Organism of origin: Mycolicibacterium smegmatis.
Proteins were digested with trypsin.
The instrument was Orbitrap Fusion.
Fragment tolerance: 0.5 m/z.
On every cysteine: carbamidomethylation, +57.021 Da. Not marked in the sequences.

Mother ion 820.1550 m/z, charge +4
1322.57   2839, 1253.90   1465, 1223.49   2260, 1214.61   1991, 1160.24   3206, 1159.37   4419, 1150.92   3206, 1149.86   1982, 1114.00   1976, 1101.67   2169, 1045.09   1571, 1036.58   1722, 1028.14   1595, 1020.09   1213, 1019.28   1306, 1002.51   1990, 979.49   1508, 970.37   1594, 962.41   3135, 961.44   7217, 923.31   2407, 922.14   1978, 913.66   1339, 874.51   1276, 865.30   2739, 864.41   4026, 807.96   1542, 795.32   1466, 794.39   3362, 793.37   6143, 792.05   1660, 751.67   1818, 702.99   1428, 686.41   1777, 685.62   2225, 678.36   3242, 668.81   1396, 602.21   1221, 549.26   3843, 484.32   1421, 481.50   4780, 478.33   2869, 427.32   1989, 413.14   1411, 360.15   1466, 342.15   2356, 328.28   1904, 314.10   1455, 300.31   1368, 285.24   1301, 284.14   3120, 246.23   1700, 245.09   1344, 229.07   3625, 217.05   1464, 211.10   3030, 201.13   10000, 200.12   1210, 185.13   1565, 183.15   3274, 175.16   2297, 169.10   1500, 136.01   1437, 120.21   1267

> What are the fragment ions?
[(175.16, "y1"), (246.23, "y2"), (478.33, "y4"), (549.26, "y5"), (678.36, "y6"), (793.37, "y7"), (864.41, "y8"), (961.44, "y9"), (481.50, "y9²⁺"), (1223.49, "y11"), (1322.57, "y12"), (1114.00, "y21²⁺"), (1253.90, "y24²⁺"), (229.07, "b2"), (360.15, "b3"), (922.14, "b18²⁺"), (1101.67, "b21²⁺"), (1159.37, "b22²⁺"), (211.10, "b2-H2O"), (342.15, "b3-H2O"), (807.96, "b16-H2O²⁺"), (201.13, "a2"), (1028.14, "y19²⁺ or b20²⁺"), (120.21, "immonium F"), (794.39, "y7 iso1"), (865.30, "y8 iso1"), (962.41, "y9 iso1")]

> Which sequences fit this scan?
EVMISVIAHAGDGNTHPLIVFDPADEAMTAR
Chance of being right: 0.99

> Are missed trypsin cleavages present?
Missed cleavages: none.

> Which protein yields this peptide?
Glycolate oxidase FAD-linked subunit (MSMEI_4909, I7FRG0), residues 361 to 391.